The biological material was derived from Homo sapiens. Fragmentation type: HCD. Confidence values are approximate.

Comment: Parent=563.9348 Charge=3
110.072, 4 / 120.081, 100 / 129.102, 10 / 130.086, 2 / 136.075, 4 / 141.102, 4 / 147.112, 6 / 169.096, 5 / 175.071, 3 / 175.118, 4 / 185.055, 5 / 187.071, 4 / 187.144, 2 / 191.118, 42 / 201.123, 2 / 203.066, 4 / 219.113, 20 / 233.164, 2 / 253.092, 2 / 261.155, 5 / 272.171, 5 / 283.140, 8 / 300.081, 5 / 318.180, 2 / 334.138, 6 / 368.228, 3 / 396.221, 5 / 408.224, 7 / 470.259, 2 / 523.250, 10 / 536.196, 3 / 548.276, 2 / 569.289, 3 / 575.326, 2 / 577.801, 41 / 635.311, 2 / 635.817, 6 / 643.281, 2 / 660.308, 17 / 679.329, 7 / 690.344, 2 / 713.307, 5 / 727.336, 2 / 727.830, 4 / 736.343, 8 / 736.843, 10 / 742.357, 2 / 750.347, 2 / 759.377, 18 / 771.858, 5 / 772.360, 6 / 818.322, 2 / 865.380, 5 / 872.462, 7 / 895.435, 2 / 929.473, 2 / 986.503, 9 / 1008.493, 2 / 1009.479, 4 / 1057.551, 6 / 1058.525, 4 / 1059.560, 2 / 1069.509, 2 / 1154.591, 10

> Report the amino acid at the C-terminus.
K, that is, lysine.

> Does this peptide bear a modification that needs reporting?
No modifications to list.

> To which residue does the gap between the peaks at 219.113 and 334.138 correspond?
It works out to 115.025, which fits aspartate (D) (residue mass 115.027).

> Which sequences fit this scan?
FADSDPANIVHDFNK
Conf.: 0.99

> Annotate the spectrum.
147.112 (y1), 261.155 (y2), 408.224 (y3), 523.250 (y4), 660.308 (y5), 759.377 (y6), 872.462 (y7), 986.503 (y8), 1057.551 (y9), 1154.591 (y10), 577.801 (y10++), 635.311 (y11++), 736.343 (y13++), 771.858 (y14++), 219.113 (b2), 334.138 (b3), 536.196 (b5), 818.322 (b8), 129.102 (y1-H2O), 130.086 (y1-NH3), 643.281 (y5-NH3), 742.357 (y6-NH3), 569.289 (y10-NH3++), 727.336 (y13-H2O++), 727.830 (y13-NH3++), 191.118 (a2), 141.102 (internal PA-CO), 169.096 (internal PA), 175.071 (internal DS-CO), 185.055 (internal DS-H2O), 187.071 (internal AD), 203.066 (internal DS), 253.092 (internal HD), 283.140 (internal PAN), 396.221 (internal PANI), 110.072 (imm(H)), 120.081 (imm(F)), 736.843 (y13++ isotope), 772.360 (y14++ isotope)

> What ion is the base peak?
Peak m/z 120.081 -> imm(F): the immonium ion of phenylalanine.